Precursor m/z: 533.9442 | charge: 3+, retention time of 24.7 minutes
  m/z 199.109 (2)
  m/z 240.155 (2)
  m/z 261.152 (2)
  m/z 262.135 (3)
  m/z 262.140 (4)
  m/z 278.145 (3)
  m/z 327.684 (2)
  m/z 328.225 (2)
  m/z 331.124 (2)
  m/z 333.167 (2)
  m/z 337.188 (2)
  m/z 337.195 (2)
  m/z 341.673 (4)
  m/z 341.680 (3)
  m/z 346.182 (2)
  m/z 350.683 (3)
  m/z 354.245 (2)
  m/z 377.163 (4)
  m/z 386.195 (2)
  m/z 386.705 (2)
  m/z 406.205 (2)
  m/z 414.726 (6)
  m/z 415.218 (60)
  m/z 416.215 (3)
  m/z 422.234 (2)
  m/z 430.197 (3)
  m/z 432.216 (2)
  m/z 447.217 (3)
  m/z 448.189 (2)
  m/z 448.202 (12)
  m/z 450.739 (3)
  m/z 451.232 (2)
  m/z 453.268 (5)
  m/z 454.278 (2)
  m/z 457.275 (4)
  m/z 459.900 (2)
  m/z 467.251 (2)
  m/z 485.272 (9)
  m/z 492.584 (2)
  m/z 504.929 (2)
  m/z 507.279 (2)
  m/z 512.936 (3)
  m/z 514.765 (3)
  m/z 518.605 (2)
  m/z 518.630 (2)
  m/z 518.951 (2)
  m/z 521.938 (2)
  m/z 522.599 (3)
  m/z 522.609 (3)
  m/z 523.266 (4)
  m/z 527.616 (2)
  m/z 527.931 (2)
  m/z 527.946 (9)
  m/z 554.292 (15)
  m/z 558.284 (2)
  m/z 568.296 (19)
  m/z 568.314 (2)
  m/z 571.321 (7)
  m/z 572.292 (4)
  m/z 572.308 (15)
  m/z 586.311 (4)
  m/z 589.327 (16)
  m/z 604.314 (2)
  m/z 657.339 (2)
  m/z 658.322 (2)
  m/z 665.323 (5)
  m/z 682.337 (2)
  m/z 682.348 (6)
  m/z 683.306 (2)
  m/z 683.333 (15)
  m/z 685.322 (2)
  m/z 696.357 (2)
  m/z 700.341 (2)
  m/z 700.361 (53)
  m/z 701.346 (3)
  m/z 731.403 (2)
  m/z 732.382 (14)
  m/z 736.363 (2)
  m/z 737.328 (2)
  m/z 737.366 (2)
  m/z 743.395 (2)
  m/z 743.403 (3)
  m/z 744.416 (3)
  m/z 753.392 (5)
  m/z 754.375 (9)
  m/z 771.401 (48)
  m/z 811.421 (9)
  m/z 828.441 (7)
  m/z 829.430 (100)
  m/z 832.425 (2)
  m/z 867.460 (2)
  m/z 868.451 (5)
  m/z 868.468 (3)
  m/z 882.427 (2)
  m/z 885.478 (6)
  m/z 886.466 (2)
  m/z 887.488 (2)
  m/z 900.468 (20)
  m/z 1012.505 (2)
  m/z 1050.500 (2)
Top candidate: KAGC[+57.0215]DVVVAGSYVFK
Match probability: 0.55
Could also be: n/a
Measured neutral mass: 1598.811 Da
Peak identities:
829.430: b8
415.218: b8++
700.361: y6
771.401: y7
900.468: b9
683.333: y6-NH3
527.946: prec-H2O+++
811.421: b8-H2O
754.375: y7-NH3
485.272: y9++
682.348: y6-H2O
753.392: y7-H2O
341.680: y6-H2O++
350.683: y6++
450.739: b9++
406.205: b8-H2O++
736.363: y14++

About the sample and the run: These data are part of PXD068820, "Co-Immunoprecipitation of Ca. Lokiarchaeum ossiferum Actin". Sample species: Candidatus Lokiarchaeum ossiferum. Sample conditions: material: formaldehyde-crosslinked cell lysate; treatment: IgG beads (control); extract: immunoprecipitation, on-bead digest. The sample was digested using trypsin. For these measurements the instrument was timsTOF HT.